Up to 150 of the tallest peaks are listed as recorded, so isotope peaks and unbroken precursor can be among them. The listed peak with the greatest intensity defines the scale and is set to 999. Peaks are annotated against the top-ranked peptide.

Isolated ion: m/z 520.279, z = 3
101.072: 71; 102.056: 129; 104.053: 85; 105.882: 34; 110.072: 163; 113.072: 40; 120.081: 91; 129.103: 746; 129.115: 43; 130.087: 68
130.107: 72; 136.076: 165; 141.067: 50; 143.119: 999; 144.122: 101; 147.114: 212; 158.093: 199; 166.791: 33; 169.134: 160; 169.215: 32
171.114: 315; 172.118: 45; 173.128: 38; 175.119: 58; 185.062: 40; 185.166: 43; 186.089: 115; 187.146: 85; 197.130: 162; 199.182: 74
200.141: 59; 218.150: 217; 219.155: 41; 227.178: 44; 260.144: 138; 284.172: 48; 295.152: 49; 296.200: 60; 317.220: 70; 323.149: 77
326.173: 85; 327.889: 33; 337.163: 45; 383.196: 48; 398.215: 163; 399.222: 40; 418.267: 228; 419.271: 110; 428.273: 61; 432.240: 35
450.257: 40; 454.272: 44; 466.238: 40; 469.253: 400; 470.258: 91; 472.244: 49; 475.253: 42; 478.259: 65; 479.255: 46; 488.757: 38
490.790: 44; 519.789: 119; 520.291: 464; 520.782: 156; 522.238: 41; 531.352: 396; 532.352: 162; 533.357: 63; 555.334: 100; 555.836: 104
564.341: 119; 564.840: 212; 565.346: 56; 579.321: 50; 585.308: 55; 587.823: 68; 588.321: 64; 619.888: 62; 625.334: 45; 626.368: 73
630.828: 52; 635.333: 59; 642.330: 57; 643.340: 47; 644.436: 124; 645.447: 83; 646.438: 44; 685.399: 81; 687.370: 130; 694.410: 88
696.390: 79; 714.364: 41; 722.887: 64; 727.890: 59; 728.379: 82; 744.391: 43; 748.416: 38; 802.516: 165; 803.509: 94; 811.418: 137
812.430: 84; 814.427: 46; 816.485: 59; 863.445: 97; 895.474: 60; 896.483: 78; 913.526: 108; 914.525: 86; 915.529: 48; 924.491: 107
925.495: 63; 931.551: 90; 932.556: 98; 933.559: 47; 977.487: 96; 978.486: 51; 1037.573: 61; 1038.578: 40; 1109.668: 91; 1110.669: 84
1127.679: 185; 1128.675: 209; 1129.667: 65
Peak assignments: 101.072 is Imm-Q; 110.072 is Imm-H; 129.103 is y1-H2O; 130.087 is y1-NH3; 130.107 is y1-H2O isotope; 147.114 is y1; 158.093 is a2; 186.089 is b2; 284.172 is y2; 323.149 is internal-AGGH; 337.163 is internal-AQH; 398.215 is y4; 399.222 is y4 isotope; 469.253 is y5; 470.258 is y5 isotope; 522.238 is b5; 579.321 is y11-NH3++; 587.823 is y11++; 588.321 is y11++ isotope; 635.333 is b6; 687.370 is y13++; 696.390 is y7; 714.364 is y14-NH3++; 722.887 is y14++; 748.416 is b7; 811.418 is y8; 863.445 is b8; 924.491 is y9; 925.495 is y9 isotope; 977.487 is b9; 978.486 is b9 isotope; 1037.573 is y10; 1038.578 is y10 isotope
Leading candidate: NAAQHLLDNIAGGHK (confidence 99%)
Chemical formula: C66H107N23O21
Calculated mass: 1557.8012 Da
Share of listed intensity explained: 29%
Bonds covered: 12 of 14
Protein: Control of competence regulator ComK, YlbF/YmcA (DEACI_0144, A0A8S0W1L7)
Order not shown by the fragments: A3-Q4
Probable second peptide in the scan: AVMKPVEGTILTVAK (3+), giving 171.114 is b2; 218.150 is y2; 317.220 is y3; 418.267 is y4; 531.352 is y5; 626.368 is b6; 644.436 is y6; 931.551 is y9; 1127.679 is y11

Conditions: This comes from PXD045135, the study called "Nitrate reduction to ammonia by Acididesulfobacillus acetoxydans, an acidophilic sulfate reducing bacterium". Derived from Acididesulfobacillus acetoxydans. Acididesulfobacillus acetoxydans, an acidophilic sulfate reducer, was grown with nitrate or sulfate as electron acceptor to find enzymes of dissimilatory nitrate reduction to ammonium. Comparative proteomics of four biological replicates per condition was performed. The sample: strain: DSM 29876; material: cells; medium: anoxic basal medium with glycerol and yeast extract; time: mid-exponential phase; treatment: sulfate as electron acceptor (20 mM sulfate). Enzymatic digestion was performed using trypsin. How were the spectra acquired? On Orbitrap Exploris 480, using HCD.